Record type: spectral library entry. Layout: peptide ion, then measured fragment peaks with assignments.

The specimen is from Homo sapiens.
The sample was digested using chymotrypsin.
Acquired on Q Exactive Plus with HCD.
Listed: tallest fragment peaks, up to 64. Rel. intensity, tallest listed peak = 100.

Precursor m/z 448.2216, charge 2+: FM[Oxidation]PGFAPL
* [120.081, 17] [imm F]
* [129.102, 4]
* [132.102, 2] [y1+]
* [133.086, 3]
* [136.075, 2]
* [141.102, 2]
* [142.032, 2]
* [155.081, 9]
* [160.042, 1]
* [165.054, 1]
* [166.086, 3]
* [169.097, 3]
* [172.107, 2]
* [176.020, 1]
* [178.053, 1]
* [182.081, 2]
* [183.148, 3]
* [186.041, 3]
* [188.071, 1]
* [198.149, 3]
* [203.118, 2]
* [205.097, 1]
* [210.025, 4]
* [210.148, 5]
* [214.086, 36]
* [219.112, 1]
* [226.118, 2]
* [229.154, 100] [y2+]
* [236.023, 12]
* [238.018, 1]
* [245.094, 1]
* [262.214, 4]
* [274.154, 6]
* [276.134, 1] [int GFA]
* [278.084, 3]
* [295.110, 8] [b2+]
* [300.191, 3] [y3+]
* [302.120, 1]
* [302.149, 29] [int PGF]
* [319.176, 2]
* [321.126, 3]
* [325.746, 1]
* [345.191, 13]
* [356.008, 4]
* [366.146, 1]
* [373.186, 25] [int PGFA]
* [375.298, 4]
* [411.202, 1]
* [438.830, 2]
* [456.222, 2]
* [468.194, 2]
* [492.264, 2]
* [504.260, 1]
* [520.245, 4]
* [532.253, 4] [b5-CH4SO+]
* [540.447, 4]
* [568.256, 1] [a5+]
* [575.298, 5]
* [596.252, 6] [b5+]
* [603.291, 32] [b6-CH4SO+]
* [639.293, 2] [a6+]
* [649.496, 2]
* [650.491, 1]
* [667.289, 10] [b6+]
Confidence: 95%

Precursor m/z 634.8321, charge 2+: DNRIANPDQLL
* [101.071, 17] [imm Q]
* [102.055, 10]
* [104.053, 15]
* [110.071, 32]
* [120.081, 52]
* [129.102, 73]
* [132.102, 24] [y1+]
* [133.061, 7]
* [136.075, 26]
* [143.118, 7]
* [155.081, 7]
* [159.092, 10]
* [165.055, 7]
* [166.086, 23]
* [171.113, 8]
* [175.090, 7]
* [178.053, 7]
* [182.080, 12]
* [183.149, 9]
* [186.123, 10]
* [187.144, 7]
* [188.070, 17]
* [197.128, 9]
* [199.180, 8]
* [201.123, 12]
* [205.097, 11]
* [210.025, 16]
* [211.144, 6]
* [213.086, 26]
* [215.139, 9]
* [229.154, 19]
* [242.149, 12]
* [243.134, 13]
* [245.186, 22] [y2+]
* [279.134, 8]
* [302.170, 7]
* [323.135, 9]
* [341.145, 35] [int PDQ]
* [448.714, 7] [b8++]
* [454.231, 11] [int PDQL]
* [499.262, 7] [b4+]
* [504.231, 7] [b9-NH3++]
* [512.738, 15] [b9++]
* [569.293, 15]
* [570.301, 23] [b5+]
* [585.318, 10] [y5+]
* [667.317, 13] [b6-NH3+]
* [671.828, 9]
* [672.335, 10]
* [676.358, 7]
* [678.374, 7]
* [684.342, 100] [b6+]
* [713.904, 10]
* [727.899, 8]
* [781.392, 7] [b7+]
* [782.412, 7]
* [805.409, 9]
* [835.444, 7]
* [886.439, 10]
* [896.418, 47] [b8+]
* [968.462, 9]
* [1007.458, 7] [b9-NH3+]
* [1024.478, 59] [b9+]
* [1110.504, 7]
Confidence: 99%

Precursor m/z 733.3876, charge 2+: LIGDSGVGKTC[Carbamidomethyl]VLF
* [102.055, 3]
* [110.072, 6]
* [120.081, 18] [imm F]
* [129.102, 16]
* [136.075, 5]
* [166.086, 15] [y1+]
* [185.164, 3] [int VL-CO]
* [186.124, 8] [int GK]
* [199.180, 100] [a2+]
* [201.124, 5]
* [210.025, 4]
* [213.159, 3] [int VL]
* [227.175, 32] [b2+]
* [229.118, 5]
* [243.135, 4]
* [244.128, 4] [int SGV]
* [245.077, 3]
* [260.087, 3] [int GDS]
* [262.086, 4] [int TC[Carbamidomethyl]]
* [270.145, 3]
* [279.170, 21] [y2+]
* [284.196, 5] [b3+]
* [286.139, 6] [int IGD]
* [361.154, 5] [int TC[Carbamidomethyl]V]
* [373.173, 4] [int IGDS]
* [388.182, 3]
* [399.223, 6] [b4+]
* [416.177, 6]
* [430.193, 3]
* [474.239, 4] [int TC[Carbamidomethyl]VL]
* [489.223, 5]
* [529.261, 8]
* [546.270, 9]
* [553.739, 4]
* [580.314, 5]
* [601.301, 4]
* [614.350, 4] [a7+]
* [618.785, 4]
* [619.291, 15]
* [642.344, 6] [b7+]
* [645.335, 3]
* [659.356, 9]
* [702.351, 8]
* [767.414, 3] [y6+]
* [789.387, 5]
* [815.445, 5]
* [824.433, 16] [y7+]
* [862.365, 6]
* [902.480, 4]
* [923.499, 3] [y8+]
* [928.506, 3] [b10+]
* [961.434, 12]
* [976.444, 3]
* [977.450, 4]
* [980.520, 6] [y9+]
* [981.537, 3]
* [1046.535, 3]
* [1067.553, 8] [y10+]
* [1074.524, 12]
* [1088.541, 5] [b11+]
* [1099.567, 3]
* [1187.607, 10] [b12+]
* [1237.578, 6]
* [1239.603, 22] [y12+]
Confidence: 99%

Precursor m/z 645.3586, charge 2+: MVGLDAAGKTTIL
* [101.071, 9]
* [102.055, 8]
* [104.053, 24] [imm M]
* [110.071, 12]
* [120.081, 20]
* [129.102, 36]
* [132.102, 16] [y1+]
* [136.076, 18]
* [143.118, 13]
* [145.097, 6]
* [158.100, 21]
* [159.092, 8]
* [166.086, 10]
* [171.112, 7]
* [173.092, 6]
* [173.128, 9]
* [182.081, 10]
* [183.113, 6]
* [186.123, 11]
* [187.144, 6]
* [200.139, 8]
* [201.086, 16]
* [201.123, 20]
* [203.121, 100] [a2+]
* [210.026, 8]
* [215.138, 6]
* [229.093, 8]
* [229.155, 6]
* [231.116, 39] [b2+]
* [242.149, 6]
* [243.133, 11]
* [245.185, 16] [y2+]
* [254.148, 10]
* [268.165, 5]
* [286.140, 6] [int GLD]
* [288.137, 43] [b3+]
* [296.161, 5]
* [314.169, 6]
* [365.181, 8]
* [373.227, 11]
* [383.190, 27]
* [401.201, 24]
* [428.212, 6]
* [486.292, 7]
* [495.268, 12]
* [495.600, 7]
* [514.280, 7]
* [572.343, 8]
* [613.326, 6]
* [632.400, 12] [y6+]
* [703.433, 11] [y7+]
* [714.373, 7]
* [740.390, 7]
* [758.410, 9]
* [774.474, 9] [y8+]
* [815.427, 8]
* [889.498, 16] [y9+]
* [910.503, 6]
* [928.511, 10]
* [1009.494, 8]
* [1027.527, 9] [b11-H2O+]
* [1045.531, 10] [b11+]
* [1059.602, 18] [y11+]
* [1060.592, 5]
Confidence: 99%